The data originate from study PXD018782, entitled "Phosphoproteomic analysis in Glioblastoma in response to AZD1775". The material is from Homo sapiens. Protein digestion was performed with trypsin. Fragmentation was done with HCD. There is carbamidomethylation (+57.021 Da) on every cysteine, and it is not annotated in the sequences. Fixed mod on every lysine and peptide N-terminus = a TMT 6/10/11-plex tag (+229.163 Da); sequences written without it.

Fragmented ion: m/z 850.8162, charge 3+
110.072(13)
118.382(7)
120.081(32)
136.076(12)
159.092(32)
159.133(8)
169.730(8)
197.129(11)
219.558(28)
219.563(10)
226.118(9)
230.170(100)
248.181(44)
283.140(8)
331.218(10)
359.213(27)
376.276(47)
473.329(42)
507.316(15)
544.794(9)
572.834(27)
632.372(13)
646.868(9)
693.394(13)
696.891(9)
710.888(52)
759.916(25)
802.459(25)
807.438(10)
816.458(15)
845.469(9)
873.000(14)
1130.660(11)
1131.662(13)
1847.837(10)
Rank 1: EAVEKEFEPLLNWMK
Confidence: 99%
PTMs: only the fixed ones
Molecular formula: C110[13C]12H191N22[15N]3O31S
Intensity explained: 54%
Backbone bonds with an ion: 7 of 14
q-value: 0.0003
Protein: Endoplasmin (HSP90B1, P14625)
Position in protein: 609-623
Residues the ladder does not order: A2-E6, F7-E8, P9-L11
Fragment ions: 120.081 is imm. F, 159.092 is imm. W, 230.170 is cleaved tag, 331.218 is a1, 359.213 is b1, 376.276 is y1, 507.316 is y2, 572.834 is b6(2+), 693.394 is y3, 710.888 is b8(2+), 807.438 is y4, 1130.660 is y7, 1131.662 is y7 isotope